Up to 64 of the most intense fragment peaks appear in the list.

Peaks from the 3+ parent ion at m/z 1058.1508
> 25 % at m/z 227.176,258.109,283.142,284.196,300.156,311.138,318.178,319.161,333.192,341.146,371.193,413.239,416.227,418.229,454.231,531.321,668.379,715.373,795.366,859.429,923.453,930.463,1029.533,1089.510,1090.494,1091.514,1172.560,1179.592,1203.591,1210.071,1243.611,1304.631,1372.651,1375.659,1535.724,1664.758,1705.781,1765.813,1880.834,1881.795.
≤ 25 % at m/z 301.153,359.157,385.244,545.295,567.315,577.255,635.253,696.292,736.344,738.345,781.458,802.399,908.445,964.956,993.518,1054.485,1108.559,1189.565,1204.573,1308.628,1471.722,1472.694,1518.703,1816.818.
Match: ILGEATMYADNIDTEYEADM[Oxidation]ELHLVN[Deamidated]GK [probable, 90%]
Molecular formula: C136H210N32O51S2
Monoisotopic mass: 3171.4264 Da
Intensity explained: 43%
Observed mass: 3171.431 Da
Fragment annotation: 227.18 = b2; 258.11 = int(GEA); 284.20 = b3; 300.16 = int(LGE); 301.15 = y3-H2O; 319.16 = y3; 359.16 = int(GEAT); 371.19 = int(LGEA); 385.24 = a4; 413.24 = b4; 418.23 = y4; 531.32 = y5; 567.32 = b6-H2O; 668.38 = y6; 781.46 = y7; 1054.49 = y18^2+; 1172.56 = y10; 1243.61 = y11; 1372.65 = y12; 1471.72 = y13-CH4SO; 1518.70 = y13-NH3; 1535.72 = y13; 1664.76 = y14; 1765.81 = y15; 1880.83 = y16

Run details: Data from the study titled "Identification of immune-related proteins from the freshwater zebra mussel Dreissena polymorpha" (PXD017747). Sample origin: Dreissena polymorpha. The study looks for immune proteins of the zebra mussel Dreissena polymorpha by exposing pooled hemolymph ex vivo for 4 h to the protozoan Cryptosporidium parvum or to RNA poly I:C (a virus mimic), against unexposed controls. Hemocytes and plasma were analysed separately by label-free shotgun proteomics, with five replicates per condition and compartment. The proteins were cleaved with trypsin. These spectra were measured on Q Exactive HF.